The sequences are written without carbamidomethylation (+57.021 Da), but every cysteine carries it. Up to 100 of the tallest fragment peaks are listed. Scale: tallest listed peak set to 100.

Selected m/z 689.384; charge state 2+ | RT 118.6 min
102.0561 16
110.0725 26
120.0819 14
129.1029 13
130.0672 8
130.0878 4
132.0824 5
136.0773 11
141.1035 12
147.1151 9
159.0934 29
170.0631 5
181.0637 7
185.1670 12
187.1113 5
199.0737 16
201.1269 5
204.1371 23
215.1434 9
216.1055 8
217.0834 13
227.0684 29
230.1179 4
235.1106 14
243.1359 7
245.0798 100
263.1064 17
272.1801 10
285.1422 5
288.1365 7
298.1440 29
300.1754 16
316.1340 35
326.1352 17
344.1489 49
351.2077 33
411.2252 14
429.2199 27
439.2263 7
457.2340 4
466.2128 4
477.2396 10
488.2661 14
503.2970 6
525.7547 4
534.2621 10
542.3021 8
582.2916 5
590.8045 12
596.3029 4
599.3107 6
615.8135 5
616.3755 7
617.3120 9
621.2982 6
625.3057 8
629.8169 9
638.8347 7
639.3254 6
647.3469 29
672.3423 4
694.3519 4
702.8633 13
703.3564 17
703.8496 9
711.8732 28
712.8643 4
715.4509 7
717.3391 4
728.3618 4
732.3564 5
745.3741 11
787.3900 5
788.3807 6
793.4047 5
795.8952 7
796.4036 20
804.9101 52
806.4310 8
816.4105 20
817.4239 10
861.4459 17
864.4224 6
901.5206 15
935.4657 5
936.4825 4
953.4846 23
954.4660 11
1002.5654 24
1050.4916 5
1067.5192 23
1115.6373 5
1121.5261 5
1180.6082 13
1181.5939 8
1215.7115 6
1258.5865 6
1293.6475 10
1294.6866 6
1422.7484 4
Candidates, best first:
1. DFITGEVISALGR | 90%
Modifications: none
Chemical formula: C61H100N16O20
Matched intensity: 13%
Backbone bonds with an ion: 7 of 12
Protein match: Actin-binding LIM protein 3 (ABLIM3, O94929)
Location: 87-99
Organism: Homo sapiens
Residues the ladder does not order: D1-F2, S9-R13
Explained peaks: 503.2970 [y(5)] | 616.3755 [y(6)] | 715.4509 [y(7)] | 901.5206 [y(9)] | 1002.5654 [y(10)] | 1115.6373 [y(11)] | 263.1064 [b(2)] | 477.2396 [b(4)] | 534.2621 [b(5)] | 300.1754 [y(6)-NH3(2+)] | 235.1106 [a(2)] | 102.0561 [imm(E)] | 120.0819 [imm(F)]
Probably co-isolated: EDVIWELLNHAQEHFGK (3+, m/z 689.02): 147.1151 [y(1)] | 204.1371 [y(2)] | 245.0798 [b(2)] | 344.1489 [b(3)] | 351.2077 [y(3)] | 457.2340 [b(4)] | 488.2661 [y(4)] | 617.3120 [y(5)] | 816.4105 [y(7)]

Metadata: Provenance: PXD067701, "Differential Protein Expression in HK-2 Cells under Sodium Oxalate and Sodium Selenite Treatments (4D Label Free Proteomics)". Organism of origin: Homo sapiens. The sample: strain: HK-2; material: cells; treatment: sodium oxalate. For digestion, trypsin was used. The spectra come from Q Exactive, and fragmentation was by HCD.